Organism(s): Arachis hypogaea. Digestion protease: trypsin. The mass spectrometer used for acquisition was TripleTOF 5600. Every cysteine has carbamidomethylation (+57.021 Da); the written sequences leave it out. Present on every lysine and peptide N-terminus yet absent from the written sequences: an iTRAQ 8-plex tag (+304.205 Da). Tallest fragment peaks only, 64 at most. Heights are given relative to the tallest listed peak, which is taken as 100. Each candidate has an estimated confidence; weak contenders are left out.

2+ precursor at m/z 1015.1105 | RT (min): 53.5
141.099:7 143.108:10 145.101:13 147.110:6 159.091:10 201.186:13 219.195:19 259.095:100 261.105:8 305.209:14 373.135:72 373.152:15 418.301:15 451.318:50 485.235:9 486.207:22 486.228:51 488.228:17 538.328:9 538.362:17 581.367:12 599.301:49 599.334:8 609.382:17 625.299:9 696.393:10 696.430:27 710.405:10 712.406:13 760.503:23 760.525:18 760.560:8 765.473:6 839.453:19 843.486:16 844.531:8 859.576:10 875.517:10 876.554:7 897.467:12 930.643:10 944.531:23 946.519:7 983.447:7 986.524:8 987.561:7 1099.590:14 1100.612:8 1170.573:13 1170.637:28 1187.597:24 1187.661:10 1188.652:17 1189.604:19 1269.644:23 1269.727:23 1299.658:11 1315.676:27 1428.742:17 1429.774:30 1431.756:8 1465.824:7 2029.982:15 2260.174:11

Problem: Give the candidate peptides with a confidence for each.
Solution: IYEEFLAVPVIK
Confidence: secure, 99%

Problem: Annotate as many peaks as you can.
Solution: 451.318 y1, 1170.637 b7, 1269.727 b8, 839.453 b4, 760.525 y4, 418.301 b1, 1099.590 b6, 581.367 b2, 930.643 y6, 859.576 y5, 710.405 b3, 986.524 b5, 1465.824 b10

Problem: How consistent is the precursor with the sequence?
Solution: With a calculated m/z of 1015.1133, the error comes to -2.8 ppm.

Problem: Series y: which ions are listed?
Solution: y1, y4, y5 and y6.

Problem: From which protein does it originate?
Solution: proline--tRNA ligase (Ahy_A06g027203, A0A445CMW9), residues 209 to 220.

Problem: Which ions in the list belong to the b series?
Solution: b1, b2, b3, b4, b5, b6, b7, b8 and b10.